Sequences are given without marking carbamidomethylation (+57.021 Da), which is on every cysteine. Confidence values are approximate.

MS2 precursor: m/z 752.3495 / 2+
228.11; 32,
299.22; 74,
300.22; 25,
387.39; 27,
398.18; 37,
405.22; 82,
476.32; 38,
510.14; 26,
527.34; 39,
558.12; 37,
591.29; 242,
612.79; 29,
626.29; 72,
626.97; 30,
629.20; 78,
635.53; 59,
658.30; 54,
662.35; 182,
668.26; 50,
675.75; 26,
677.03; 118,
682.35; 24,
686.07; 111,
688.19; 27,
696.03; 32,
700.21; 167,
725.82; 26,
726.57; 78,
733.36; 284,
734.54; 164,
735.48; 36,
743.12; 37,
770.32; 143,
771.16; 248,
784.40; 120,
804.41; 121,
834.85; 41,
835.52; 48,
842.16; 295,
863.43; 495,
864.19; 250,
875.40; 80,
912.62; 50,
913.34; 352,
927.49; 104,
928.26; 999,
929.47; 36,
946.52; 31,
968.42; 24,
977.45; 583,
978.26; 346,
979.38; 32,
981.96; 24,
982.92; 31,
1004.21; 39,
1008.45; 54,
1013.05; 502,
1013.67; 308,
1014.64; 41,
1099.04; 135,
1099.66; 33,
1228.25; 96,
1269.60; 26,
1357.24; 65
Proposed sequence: (+42.01)-ATGSGAAAAAAADAEEK
Certainty: almost certain, 99%
Elemental formula: C60H98N18O27
Calculated monoisotopic mass: 1502.6849 Da
Mass error: -0.3 ppm
Cleavages seen: 9 of 16
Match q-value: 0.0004
Protein's organism: Oryza sativa
Explained peaks:
y3 405.22
y4 476.32
y5 591.29
y6 662.35
y7 733.36
y8 804.41
y9 875.40
y10 946.52
b7 558.12
b8 629.20
b9 700.21
b10 771.16
b11 842.16
b12 913.34
b15 1228.25
b5-H2O 398.18
b9-H2O 682.35
y7 isotope 734.54

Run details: This one is from Oryza sativa. The digest was prepared with trypsin. Data were collected on LTQ Orbitrap. Expect fragment mass errors of up to 0.5 m/z.